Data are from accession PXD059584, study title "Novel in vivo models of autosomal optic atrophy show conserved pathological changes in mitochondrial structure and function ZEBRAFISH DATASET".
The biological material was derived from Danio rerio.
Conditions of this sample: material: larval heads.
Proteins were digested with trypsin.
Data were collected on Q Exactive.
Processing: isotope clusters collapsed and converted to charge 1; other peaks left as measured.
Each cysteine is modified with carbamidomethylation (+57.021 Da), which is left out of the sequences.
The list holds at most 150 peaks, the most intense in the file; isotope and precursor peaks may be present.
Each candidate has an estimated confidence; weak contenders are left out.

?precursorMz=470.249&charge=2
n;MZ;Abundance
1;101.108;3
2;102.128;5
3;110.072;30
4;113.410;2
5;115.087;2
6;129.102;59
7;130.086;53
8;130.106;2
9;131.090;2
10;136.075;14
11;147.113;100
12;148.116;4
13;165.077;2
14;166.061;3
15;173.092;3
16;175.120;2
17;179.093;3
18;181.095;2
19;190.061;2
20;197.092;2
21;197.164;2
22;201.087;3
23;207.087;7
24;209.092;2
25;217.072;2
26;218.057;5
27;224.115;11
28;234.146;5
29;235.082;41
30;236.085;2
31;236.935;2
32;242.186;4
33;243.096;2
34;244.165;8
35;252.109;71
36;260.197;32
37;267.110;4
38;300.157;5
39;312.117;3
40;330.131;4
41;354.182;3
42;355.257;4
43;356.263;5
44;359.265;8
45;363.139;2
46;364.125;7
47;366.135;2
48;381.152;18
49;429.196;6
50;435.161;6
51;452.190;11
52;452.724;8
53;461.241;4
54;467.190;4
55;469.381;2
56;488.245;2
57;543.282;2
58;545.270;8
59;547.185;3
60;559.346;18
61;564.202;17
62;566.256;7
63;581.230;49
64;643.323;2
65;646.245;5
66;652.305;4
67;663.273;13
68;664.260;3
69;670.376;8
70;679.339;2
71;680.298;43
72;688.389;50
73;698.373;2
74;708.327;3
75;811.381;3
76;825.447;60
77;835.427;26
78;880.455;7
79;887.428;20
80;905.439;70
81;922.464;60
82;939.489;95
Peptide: NHEAEVLK
Reliability: 99%
Competing matches: nothing close
PTMs: none
Share of listed intensity explained: 73%
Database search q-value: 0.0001
Species: Danio rerio
Residues the ladder does not order: none
Explained peaks: 101.11 [K immonium] | 110.07 [H immonium] | 129.10 [y1-H2O] | 130.09 [y1-NH3] | 130.11 [y1-H2O M+1] | 131.09 [y1-NH3 M+1] | 147.11 [y1] | 148.12 [y1 M+1] | 173.09 [internal-EA-CO] | 201.09 [internal-EA] | 224.12 [a2] | 235.08 [b2-NH3] | 236.09 [b2-NH3 M+1] | 242.19 [y2-H2O] | 252.11 [b2] | 260.20 [y2] | 267.11 [internal-HE] | 300.16 [internal-AEV] | 312.12 [internal-EAE-H2O] | 330.13 [internal-EAE] | 359.27 [y3] | 363.14 [b3-H2O] | 364.13 [b3-NH3] | 381.15 [b3] | 429.20 [internal-EAEV] | 435.16 [b4-NH3] | 452.19 [b4] | 461.24 [precursor-H2O++] | 467.19 [internal-HEAE] | 559.35 [y5] | 564.20 [b5-NH3] | 581.23 [b5] | 652.31 [a6] | 663.27 [b6-NH3] | 670.38 [y6-H2O] | 680.30 [b6] | 688.39 [y6] | 825.45 [y7] | 939.49 [precursor]